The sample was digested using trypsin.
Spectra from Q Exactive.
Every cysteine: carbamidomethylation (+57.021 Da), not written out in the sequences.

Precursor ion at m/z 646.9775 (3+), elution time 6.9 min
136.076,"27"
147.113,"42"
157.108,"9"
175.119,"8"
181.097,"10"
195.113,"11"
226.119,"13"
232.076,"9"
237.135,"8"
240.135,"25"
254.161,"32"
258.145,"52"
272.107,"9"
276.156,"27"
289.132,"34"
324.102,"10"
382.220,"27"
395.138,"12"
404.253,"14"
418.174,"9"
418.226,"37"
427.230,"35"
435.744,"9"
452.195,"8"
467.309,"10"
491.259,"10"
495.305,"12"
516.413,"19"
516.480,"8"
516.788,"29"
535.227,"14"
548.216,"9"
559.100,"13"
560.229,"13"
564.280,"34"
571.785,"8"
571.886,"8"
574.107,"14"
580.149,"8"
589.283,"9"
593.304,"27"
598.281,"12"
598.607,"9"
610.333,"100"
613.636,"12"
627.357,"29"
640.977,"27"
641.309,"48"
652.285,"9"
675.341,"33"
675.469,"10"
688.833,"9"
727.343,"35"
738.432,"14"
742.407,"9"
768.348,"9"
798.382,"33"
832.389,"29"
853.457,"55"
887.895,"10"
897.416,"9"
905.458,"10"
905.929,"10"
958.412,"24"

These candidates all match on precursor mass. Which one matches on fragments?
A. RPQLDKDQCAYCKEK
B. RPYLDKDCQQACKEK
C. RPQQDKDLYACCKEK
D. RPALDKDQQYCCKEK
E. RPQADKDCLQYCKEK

A, RPQLDKDQCAYCKEK. Count of matched b and y ions: 17 for A, 7 for B, 10 for C, 7 for D and 9 for E.

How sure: almost certain, 99%
Fragment annotation: imm Y at 136.076, y1 at 147.113, internal PQ at 226.119, internal CA at 232.076, b2-NH3 at 237.135, b2 at 254.161, y2-H2O at 258.145, y2 at 276.156, internal CK at 289.132, internal YC at 324.102, b3 at 382.220, internal CAY at 395.138, y3 at 404.253, internal CKE at 418.174, b7-H2O²⁺ at 418.226, b7²⁺ at 427.230, internal YCK at 452.195, a4 at 467.309, b8²⁺ at 491.259, b4 at 495.305, y8-NH3²⁺ at 535.227, y4 at 564.280, b5-NH3 at 593.304, b10-NH3²⁺ at 598.281, b5 at 610.333, prec-H2O³⁺ at 640.977, prec-H2O³⁺ M+1 at 641.309, y5 at 727.343, b6 at 738.432, b12²⁺ at 768.348, y6 at 798.382, b13²⁺ at 832.389, b7 at 853.457, y7 at 958.412